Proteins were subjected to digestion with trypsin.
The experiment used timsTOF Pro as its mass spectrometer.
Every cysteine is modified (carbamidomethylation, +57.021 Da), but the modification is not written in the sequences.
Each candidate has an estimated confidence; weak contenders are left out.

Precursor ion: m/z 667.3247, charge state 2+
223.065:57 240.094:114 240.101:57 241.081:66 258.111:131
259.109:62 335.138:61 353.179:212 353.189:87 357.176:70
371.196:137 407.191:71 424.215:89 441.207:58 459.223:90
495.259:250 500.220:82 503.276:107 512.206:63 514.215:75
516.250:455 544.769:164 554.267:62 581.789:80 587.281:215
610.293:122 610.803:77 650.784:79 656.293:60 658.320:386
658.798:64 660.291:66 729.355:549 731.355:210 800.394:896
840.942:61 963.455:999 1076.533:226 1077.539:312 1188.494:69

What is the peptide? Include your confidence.
EQIYAAYANYK, 0.99

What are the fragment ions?
240.101 = b2-H2O, 241.081 = b2-NH3, 258.111 = b2, 353.179 = b3-H2O, 371.196 = b3, 407.191 = y3-NH3, 424.215 = y3, 495.259 = y4, 516.250 = b4-H2O, 587.281 = b5-H2O, 658.320 = y5, 658.798 = parent-NH3 2+, 729.355 = y6, 800.394 = y7, 963.455 = y8, 1076.533 = y9

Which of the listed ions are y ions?
y3, y4, y5, y6, y7, y8 and y9.

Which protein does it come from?
TonB-dependent receptor (BKM63_08565, A0A1J7CTD2), residues 410 to 420; it is shared, with other genes numbering 2.

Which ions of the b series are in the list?
b2 and b3.